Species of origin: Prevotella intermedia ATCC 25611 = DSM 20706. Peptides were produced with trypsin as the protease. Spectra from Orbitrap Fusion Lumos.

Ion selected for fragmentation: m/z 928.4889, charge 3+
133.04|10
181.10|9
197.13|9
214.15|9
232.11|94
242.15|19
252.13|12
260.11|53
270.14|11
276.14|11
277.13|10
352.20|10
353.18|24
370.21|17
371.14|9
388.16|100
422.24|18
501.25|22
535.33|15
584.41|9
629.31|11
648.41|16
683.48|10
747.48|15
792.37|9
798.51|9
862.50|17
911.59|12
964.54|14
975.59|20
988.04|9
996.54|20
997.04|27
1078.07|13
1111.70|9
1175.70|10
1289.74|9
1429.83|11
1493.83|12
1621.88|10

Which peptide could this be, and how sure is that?
C[Carbamidomethyl]VQIQYPTATGAGFNSIIDVLLM[Oxidation]KK
Chance of being right: 99%
Other contenders: -

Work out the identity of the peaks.
422.24 [y3], 535.33 [y4], 648.41 [y5], 747.48 [y6], 862.50 [y7], 975.59 [y8], 1175.70 [y10], 1289.74 [y11], 1493.83 [y13], 1621.88 [y15], 996.54 [y19 2+], 1078.07 [y20 2+], 260.11 [b2], 388.16 [b3], 501.25 [b4], 629.31 [b5], 792.37 [b6], 584.41 [y5-CH4SO], 683.48 [y6-CH4SO], 798.51 [y7-CH4SO], 911.59 [y8-CH4SO], 1111.70 [y10-CH4SO], 1429.83 [y13-CH4SO], 964.54 [y19-CH4SO 2+], 988.04 [y19-NH3 2+], 371.14 [b3-NH3], 133.04 [a1], 232.11 [a2], 214.15 [int(QI-CO)], 242.15 [int(QI)], 252.13 [int(PTA-H2O)], 270.14 [int(PTA)], 276.14 [int(M[Oxidation]K)], 370.21 [int(QIQ)], 997.04 [y19 2+ M+1]

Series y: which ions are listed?
y3, y4, y5, y6, y7, y8, y10, y11, y13, y15, y19 and y20.

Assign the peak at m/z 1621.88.
m/z 1621.88 corresponds to y15, i.e. the last 15 residues (GAGFNSIIDVLLMKK), charge 1+.

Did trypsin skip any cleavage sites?
Cleavage was missed after K24, for a total of 1.